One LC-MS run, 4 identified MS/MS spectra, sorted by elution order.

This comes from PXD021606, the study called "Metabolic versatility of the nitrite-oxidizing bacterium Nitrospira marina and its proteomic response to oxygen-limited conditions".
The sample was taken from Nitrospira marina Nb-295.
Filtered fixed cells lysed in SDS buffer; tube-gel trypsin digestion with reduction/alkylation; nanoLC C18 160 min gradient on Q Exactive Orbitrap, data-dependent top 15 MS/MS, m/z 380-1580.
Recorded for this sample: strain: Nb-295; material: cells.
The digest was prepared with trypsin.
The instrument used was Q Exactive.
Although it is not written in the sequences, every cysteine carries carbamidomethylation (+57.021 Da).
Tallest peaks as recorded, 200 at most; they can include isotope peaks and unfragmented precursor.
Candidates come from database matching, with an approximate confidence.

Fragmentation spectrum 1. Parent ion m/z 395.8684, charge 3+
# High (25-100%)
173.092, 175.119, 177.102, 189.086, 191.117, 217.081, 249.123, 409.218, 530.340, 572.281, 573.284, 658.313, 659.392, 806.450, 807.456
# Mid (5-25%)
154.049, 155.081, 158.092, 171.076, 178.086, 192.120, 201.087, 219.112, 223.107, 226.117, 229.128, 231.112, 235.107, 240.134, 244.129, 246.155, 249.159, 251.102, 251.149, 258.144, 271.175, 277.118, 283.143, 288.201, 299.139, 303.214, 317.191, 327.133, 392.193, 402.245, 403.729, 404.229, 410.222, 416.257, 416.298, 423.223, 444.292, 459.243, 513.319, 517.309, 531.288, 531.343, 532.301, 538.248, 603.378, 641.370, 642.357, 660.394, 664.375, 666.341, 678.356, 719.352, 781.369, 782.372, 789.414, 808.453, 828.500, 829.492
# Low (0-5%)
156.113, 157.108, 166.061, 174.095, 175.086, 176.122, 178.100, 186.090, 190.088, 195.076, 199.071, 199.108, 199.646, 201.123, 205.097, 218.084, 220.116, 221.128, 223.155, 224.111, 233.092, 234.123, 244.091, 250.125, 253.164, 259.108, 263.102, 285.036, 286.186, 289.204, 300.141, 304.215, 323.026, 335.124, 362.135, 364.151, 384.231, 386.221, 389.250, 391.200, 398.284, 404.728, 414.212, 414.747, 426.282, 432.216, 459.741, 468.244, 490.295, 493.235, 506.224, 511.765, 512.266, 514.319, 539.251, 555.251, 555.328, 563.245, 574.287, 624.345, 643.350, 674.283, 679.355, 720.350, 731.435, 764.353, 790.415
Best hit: YSEFENLRK
Confidence in the match: 99%
Competing matches: none
Assignments:
| m/z | ion |
|---|---|
| 223.107 | a2 |
| 224.111 | a2+i |
| 233.092 | b2-H2O |
| 251.102 | b2 |
| 286.186 | y2-NH3 |
| 303.214 | y2 |
| 304.215 | y2+i |
| 362.135 | b3-H2O |
| 364.151 | internal SEF |
| 398.284 | y3-H2O |
| 403.729 | y6^2 |
| 404.229 | y6^2+i |
| 404.728 | y6^2+2i |
| 416.298 | y3 |
| 459.243 | y7-H2O^2 |
| 459.741 | y7-H2O^2+i |
| 511.765 | y8^2 |
| 512.266 | y8^2+i |
| 530.340 | y4 |
| 531.343 | y4+i |
| 641.370 | y5-H2O |
| 642.357 | y5-NH3 |
| 806.450 | y6 |
| 807.456 | y6+i |
| 808.453 | y6+2i |

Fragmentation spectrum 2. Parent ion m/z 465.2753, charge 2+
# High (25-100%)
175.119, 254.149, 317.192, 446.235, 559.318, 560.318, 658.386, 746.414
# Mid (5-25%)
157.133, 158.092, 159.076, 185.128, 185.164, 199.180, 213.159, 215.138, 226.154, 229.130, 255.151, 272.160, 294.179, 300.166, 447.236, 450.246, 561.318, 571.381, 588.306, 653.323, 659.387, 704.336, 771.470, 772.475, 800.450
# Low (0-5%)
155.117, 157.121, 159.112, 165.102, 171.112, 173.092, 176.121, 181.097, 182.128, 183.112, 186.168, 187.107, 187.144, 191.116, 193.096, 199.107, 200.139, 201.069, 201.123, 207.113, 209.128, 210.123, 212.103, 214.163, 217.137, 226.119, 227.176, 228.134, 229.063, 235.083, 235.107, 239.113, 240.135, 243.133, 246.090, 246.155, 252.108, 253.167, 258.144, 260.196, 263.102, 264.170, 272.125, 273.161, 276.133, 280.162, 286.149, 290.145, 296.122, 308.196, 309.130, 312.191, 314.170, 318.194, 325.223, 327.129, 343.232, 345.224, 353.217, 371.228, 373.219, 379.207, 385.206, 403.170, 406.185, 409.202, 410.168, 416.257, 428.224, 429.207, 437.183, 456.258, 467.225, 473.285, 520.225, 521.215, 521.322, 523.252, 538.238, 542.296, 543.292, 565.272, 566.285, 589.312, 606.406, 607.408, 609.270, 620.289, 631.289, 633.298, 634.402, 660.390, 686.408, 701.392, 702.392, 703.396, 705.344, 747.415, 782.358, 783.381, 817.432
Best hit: GTLVIEAAR
Confidence in the match: 99%
Competing matches: none
Assignments:
| m/z | ion |
|---|---|
| 158.092 | y1-NH3 |
| 159.076 | b2 |
| 175.119 | y1 |
| 176.121 | y1+i |
| 185.164 | internal LV-CO |
| 186.168 | internal LV-CO+i |
| 187.144 | internal TL-CO |
| 213.159 | internal LV |
| 214.163 | internal LV+i |
| 215.138 | internal TL |
| 229.130 | y2-NH3 |
| 243.133 | internal IE |
| 246.155 | y2 |
| 254.149 | b3-H2O |
| 255.151 | b3-H2O+i |
| 272.125 | internal EAA |
| 272.160 | b3 |
| 273.161 | b3+i |
| 280.162 | y5^2 |
| 300.166 | y3-NH3 |
| 314.170 | internal IEA |
| 317.192 | y3 |
| 318.194 | y3+i |
| 343.232 | a4 |
| 353.217 | b4-H2O |
| 371.228 | b4 |
| 385.206 | internal IEAA |
| 428.224 | y4-H2O |
| 429.207 | y4-NH3 |
| 446.235 | y4 |
| 447.236 | y4+i |
| 542.296 | y5-NH3 |
| 559.318 | y5 |
| 560.318 | y5+i |
| 561.318 | y5+2i |
| 658.386 | y6 |
| 659.387 | y6+i |
| 660.390 | y6+2i |
| 771.470 | y7 |
| 772.475 | y7+i |

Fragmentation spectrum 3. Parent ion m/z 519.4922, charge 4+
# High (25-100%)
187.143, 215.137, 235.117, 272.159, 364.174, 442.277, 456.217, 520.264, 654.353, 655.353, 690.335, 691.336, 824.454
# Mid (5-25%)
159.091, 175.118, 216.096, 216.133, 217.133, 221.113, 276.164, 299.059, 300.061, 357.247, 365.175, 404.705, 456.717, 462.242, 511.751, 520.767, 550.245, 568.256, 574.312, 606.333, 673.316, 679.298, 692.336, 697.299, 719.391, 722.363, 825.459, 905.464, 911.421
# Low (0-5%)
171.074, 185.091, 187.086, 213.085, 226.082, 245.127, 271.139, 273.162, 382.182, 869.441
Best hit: HPFWEETNESKPMWTR
Confidence in the match: 99%
Competing matches: none
Assignments:
| m/z | ion |
|---|---|
| 159.091 | immonium W |
| 175.118 | y1 |
| 235.117 | b2 |
| 276.164 | y2 |
| 364.174 | b3-H2O |
| 365.175 | b3-H2O+i |
| 382.182 | b3 |
| 462.242 | y3 |
| 550.245 | b4-H2O |
| 568.256 | b4 |
| 673.316 | y5-NH3 |
| 679.298 | b5-H2O |
| 690.335 | y5 |
| 691.336 | y5+i |
| 692.336 | y5+2i |
| 697.299 | b5 |
| 905.464 | y7 |

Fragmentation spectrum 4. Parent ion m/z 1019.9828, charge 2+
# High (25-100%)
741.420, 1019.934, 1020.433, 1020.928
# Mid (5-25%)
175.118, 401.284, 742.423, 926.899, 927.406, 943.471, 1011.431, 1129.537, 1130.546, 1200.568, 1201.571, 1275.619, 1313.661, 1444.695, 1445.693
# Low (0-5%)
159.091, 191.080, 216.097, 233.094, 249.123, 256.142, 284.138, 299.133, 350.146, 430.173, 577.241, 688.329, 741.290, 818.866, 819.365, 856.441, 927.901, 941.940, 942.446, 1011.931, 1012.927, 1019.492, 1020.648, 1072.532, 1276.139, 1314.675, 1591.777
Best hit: MTNTFMLAGESDPQDIIR
Confidence in the match: 99%
Competing matches: none
Assignments:
| m/z | ion |
|---|---|
| 175.118 | y1 |
| 216.097 | internal TN |
| 233.094 | b2 |
| 249.123 | internal TF |
| 401.284 | y3 |
| 430.173 | b4-H2O |
| 577.241 | b5-H2O |
| 741.420 | y6 |
| 742.423 | y6+i |
| 856.441 | y7 |
| 943.471 | y8 |
| 1072.532 | y9 |
| 1129.537 | y10 |
| 1130.546 | y10+i |
| 1200.568 | y11 |
| 1201.571 | y11+i |
| 1313.661 | y12 |
| 1314.675 | y12+i |
| 1444.695 | y13 |
| 1445.693 | y13+i |
| 1591.777 | y14 |